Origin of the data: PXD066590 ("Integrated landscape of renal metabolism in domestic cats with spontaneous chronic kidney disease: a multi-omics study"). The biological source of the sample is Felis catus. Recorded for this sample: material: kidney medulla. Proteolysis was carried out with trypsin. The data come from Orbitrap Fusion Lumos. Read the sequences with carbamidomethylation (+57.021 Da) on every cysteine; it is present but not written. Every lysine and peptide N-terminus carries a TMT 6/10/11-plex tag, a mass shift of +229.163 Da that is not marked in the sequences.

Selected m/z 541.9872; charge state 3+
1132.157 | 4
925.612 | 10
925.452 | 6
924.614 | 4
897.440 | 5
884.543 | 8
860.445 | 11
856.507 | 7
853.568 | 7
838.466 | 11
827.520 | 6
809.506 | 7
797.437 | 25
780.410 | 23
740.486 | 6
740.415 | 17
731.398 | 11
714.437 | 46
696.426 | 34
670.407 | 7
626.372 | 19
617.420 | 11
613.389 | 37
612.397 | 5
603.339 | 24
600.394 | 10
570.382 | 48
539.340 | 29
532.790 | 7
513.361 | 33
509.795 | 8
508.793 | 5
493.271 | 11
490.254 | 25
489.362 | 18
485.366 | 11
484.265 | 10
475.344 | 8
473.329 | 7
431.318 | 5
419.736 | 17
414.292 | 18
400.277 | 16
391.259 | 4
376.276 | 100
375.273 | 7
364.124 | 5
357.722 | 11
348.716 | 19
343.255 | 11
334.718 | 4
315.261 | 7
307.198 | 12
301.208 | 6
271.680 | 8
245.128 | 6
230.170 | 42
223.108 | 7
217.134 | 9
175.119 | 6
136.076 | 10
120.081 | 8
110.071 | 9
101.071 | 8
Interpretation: ALQATIGNSYK
Est. probability: 99%
Other contenders: none found
Formula: C67[13C]8H124N16[15N]2O21 | Monoisotopic mass: 1622.9398 Da | Backbone bonds with an ion: 9 of 10 | Precursor neutral mass: 1622.940 Da
Fragment annotation: y1 = 376.276; b5 = 714.437; cleaved tag = 230.170; b4 = 613.389; b5-18 = 696.426; y2 = 539.340; y5 = 797.437; y5-17 = 780.410; y3 = 626.372; b2 = 414.292; y4 = 740.415; Imm-Y = 136.076; Imm-Q = 101.071; b7 = 884.543; b6-18 = 809.506; b6 = 827.520; b1 = 301.208